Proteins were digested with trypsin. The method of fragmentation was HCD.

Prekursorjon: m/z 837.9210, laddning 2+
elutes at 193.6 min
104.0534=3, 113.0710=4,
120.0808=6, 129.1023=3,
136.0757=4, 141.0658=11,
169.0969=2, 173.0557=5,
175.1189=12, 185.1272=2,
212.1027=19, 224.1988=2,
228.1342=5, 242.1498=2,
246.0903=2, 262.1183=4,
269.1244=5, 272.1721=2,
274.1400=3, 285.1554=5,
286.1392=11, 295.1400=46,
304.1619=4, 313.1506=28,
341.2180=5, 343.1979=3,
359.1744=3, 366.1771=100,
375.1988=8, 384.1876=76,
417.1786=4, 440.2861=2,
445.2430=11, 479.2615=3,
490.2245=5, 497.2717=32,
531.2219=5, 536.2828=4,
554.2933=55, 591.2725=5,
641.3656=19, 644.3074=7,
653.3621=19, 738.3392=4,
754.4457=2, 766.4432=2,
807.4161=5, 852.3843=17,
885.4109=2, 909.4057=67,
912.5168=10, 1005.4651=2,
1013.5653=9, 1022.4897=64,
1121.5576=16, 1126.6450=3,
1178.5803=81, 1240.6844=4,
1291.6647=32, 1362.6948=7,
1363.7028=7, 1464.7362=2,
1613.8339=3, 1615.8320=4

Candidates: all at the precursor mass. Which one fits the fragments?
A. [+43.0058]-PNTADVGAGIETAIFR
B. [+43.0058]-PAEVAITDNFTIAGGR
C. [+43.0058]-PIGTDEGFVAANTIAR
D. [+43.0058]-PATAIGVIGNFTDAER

It's D: [+43.0058]-PATAIGVIGNFTDAER. b and y ions matched: 2 for A, 3 for B, 2 for C and 21 for D.

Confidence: high, 90%
Peak identities: 175.1189 y1; 304.1619 y2; 375.1988 y3; 490.2245 y4; 591.2725 y5; 738.3392 y6; 852.3843 y7; 909.4057 y8; 1022.4897 y9; 1121.5576 y10; 1178.5803 y11; 1291.6647 y12; 1362.6948 y13; 141.0658 b1; 212.1027 b2; 313.1506 b3; 384.1876 b4; 497.2717 b5; 554.2933 b6; 653.3621 b7; 766.4432 b8; 1005.4651 y9-NH3; 295.1400 b3-H2O; 366.1771 b4-H2O; 479.2615 b5-H2O; 536.2828 b6-H2O; 113.0710 a1; 285.1554 a3; 185.1272 internal AI; 242.1498 internal AIG; 262.1183 internal NF; 341.2180 internal AIGV; 343.1979 internal TAIG; 120.0808 immonium F; 1363.7028 y13 iso1